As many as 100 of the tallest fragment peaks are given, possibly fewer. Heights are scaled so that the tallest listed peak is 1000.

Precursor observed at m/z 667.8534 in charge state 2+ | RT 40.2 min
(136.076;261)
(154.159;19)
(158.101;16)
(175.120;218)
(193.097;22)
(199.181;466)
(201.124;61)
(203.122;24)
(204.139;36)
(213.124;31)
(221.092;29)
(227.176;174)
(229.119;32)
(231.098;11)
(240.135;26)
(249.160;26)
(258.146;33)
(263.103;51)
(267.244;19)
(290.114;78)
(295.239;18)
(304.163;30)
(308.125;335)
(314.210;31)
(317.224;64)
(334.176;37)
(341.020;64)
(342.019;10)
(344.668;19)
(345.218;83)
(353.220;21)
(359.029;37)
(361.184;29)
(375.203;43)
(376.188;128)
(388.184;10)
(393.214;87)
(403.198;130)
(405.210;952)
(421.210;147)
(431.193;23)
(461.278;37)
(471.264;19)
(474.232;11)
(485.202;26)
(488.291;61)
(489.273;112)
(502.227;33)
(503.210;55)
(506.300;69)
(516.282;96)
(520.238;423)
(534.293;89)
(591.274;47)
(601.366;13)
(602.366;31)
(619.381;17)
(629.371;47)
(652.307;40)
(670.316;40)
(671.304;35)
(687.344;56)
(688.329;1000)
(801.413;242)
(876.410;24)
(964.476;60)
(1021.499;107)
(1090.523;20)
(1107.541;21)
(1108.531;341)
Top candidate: LLSGYLPAN[Deamidated]TER
Probability: 99%
Monoisotopic mass: 1333.6878 Da
Precursor error: +3.3 ppm
Share of listed intensity explained: 80%
Bond coverage: 10 of 11
Source protein: TBC1 domain family member 22B (TBC1D22B, Q9NU19)
Measured neutral mass: 1333.692 Da
Stretches of unproven order: none
Explained peaks: 136.076 = imm. Y; 175.120 = y1; 193.097 = internal GY-CO; 199.181 = a2; 201.124 = internal LS; 221.092 = internal GY; 227.176 = b2; 231.098 = internal TE; 240.135 = internal LSG-H2O; 258.146 = internal LSG; 290.114 = internal SGY-H2O; 304.163 = y2; 308.125 = internal SGY; 314.210 = b3; 334.176 = internal GYL; 344.668 = y6++; 353.220 = b4-H2O; 388.184 = y3-NH3; 405.210 = y3; 421.210 = internal LSGY; 474.232 = y8-NH3++; 502.227 = y4-H2O; 503.210 = y4-NH3; 506.300 = a5; 516.282 = b5-H2O; 520.238 = y4; 534.293 = b5; 591.274 = y5; 629.371 = b6-H2O; 670.316 = y6-H2O; 671.304 = y6-NH3; 688.329 = y6; 801.413 = y7; 964.476 = y8; 1021.499 = y9; 1090.523 = y10-H2O; 1108.531 = y10

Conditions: The sample was prepared from Homo sapiens. The enzyme used for digestion was trypsin. Fragmentation was carried out by HCD.